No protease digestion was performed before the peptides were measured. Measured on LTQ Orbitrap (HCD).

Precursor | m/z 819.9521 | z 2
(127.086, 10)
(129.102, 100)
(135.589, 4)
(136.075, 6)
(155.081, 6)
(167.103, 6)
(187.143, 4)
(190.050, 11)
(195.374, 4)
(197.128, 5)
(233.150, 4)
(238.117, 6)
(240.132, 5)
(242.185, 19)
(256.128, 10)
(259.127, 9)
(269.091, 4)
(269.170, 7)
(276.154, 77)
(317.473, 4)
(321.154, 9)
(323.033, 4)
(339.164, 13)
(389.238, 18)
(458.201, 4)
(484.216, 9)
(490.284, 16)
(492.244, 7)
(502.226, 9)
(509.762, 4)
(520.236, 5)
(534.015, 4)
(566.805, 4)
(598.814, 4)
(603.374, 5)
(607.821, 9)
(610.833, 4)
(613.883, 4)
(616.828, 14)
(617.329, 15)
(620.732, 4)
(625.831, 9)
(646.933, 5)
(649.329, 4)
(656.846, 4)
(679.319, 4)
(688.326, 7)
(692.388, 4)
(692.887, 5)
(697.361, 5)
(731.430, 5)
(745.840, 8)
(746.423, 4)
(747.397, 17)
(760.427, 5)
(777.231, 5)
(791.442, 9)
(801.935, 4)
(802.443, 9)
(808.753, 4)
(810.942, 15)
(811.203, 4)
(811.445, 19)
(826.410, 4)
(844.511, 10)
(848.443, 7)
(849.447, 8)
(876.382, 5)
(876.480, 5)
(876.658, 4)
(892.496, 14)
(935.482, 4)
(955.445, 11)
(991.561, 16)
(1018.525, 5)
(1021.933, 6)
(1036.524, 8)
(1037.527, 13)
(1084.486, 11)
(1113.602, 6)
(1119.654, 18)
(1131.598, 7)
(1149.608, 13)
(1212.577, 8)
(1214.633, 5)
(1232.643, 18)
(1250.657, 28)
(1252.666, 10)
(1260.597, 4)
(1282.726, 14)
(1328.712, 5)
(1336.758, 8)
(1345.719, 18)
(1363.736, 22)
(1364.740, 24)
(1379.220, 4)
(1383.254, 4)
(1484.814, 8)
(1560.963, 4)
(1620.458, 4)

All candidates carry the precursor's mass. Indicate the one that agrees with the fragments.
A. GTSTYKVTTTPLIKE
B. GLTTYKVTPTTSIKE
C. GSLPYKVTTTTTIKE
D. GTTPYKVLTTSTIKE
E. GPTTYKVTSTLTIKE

Answer E: GPTTYKVTSTLTIKE.

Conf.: 99%
Identified fragments:
y2 276.154
b12 1250.657
b13 isotope 1364.740
b13 1363.736
precursor-H2O++ isotope 811.445
IK internal 242.185
b12-H2O 1232.643
y3 389.238
b13-H2O 1345.719
y10 1119.654
b7 747.397
y4 490.284
y9 991.561
precursor-H2O++ 810.942
b12-H2O++ isotope 617.329
y8 892.496
b12-H2O++ 616.828
y11 1282.726
b11 1149.608
b4-H2O 339.164
b3 256.128
a2 127.086
y2-NH3 259.127
b12++ 625.831
b5-H2O 502.226
y7 791.442
y13 1484.814
b10 1036.524
b11-H2O 1131.598
a5 492.244
b8 848.443
b2 155.081
immonium Y 136.075
b3-H2O 238.117
y12++ isotope 692.887
b5 520.236
b10-H2O 1018.525
y5 603.374
b10-H2O++ 509.762
y12++ 692.388
b9 935.482
b14++ 746.423